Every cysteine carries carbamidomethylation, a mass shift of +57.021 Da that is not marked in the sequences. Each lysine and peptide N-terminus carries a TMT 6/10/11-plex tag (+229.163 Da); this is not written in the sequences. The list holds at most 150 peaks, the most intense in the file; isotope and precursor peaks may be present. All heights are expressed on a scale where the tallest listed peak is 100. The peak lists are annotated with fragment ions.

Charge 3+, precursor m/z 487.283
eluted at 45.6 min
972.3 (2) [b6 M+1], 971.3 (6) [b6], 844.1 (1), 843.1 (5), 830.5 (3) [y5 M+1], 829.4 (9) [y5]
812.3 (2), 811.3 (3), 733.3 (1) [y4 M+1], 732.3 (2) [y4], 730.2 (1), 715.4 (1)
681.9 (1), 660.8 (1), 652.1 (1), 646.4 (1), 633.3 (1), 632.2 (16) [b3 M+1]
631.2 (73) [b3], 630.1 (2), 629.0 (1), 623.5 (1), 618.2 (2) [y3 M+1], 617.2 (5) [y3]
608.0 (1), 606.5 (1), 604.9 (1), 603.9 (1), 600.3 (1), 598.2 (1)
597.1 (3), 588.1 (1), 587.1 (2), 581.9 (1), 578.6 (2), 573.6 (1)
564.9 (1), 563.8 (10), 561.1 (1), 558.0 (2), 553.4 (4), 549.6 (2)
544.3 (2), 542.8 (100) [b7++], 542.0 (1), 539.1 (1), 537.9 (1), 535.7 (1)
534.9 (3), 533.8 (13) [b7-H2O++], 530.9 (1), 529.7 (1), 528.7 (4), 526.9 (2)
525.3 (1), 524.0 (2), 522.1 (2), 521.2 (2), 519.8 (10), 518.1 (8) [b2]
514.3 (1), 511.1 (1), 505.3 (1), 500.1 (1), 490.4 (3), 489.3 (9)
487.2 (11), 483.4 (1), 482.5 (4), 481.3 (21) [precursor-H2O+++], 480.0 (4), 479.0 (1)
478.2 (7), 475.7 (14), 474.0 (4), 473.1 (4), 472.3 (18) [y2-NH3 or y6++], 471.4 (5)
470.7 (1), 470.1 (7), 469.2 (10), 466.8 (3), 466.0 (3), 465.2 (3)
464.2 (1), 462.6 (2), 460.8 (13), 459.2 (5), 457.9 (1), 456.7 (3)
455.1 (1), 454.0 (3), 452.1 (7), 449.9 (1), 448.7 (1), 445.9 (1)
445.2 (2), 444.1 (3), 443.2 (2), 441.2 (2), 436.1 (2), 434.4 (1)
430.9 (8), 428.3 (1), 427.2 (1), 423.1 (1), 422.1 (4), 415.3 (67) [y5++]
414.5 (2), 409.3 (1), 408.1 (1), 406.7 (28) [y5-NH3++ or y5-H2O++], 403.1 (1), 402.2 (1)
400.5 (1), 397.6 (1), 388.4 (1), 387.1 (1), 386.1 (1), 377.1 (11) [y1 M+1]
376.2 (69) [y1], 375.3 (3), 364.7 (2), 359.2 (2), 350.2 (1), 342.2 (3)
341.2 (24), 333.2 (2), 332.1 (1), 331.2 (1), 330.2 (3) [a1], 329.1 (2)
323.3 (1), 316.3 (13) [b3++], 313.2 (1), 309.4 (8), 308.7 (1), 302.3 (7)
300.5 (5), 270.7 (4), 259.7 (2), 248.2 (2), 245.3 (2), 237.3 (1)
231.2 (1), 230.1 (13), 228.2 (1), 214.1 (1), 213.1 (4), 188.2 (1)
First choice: QCLPDQLK
Match probability: 99%
Modifications: only the fixed ones; Elemental formula: C58[13C]8H112N14[15N]2O18S; Theoretical neutral mass: 1458.8270 Da; Matched intensity: 57%; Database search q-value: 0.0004; From protein: CCR4-NOT transcription complex subunit 9 (Cnot9, Q9JKY0); Precursor neutral mass: 1458.827 Da; Order taken from the database: Q1-C2

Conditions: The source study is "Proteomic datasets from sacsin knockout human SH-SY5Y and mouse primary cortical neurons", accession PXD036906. Source species: Mus musculus. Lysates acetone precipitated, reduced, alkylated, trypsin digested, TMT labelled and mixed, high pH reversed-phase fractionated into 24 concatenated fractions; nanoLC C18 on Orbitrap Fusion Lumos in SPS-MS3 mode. The digest was prepared with trypsin. Peptides were fragmented with CID. Fragment masses are of low resolution, good to about 0.5 m/z.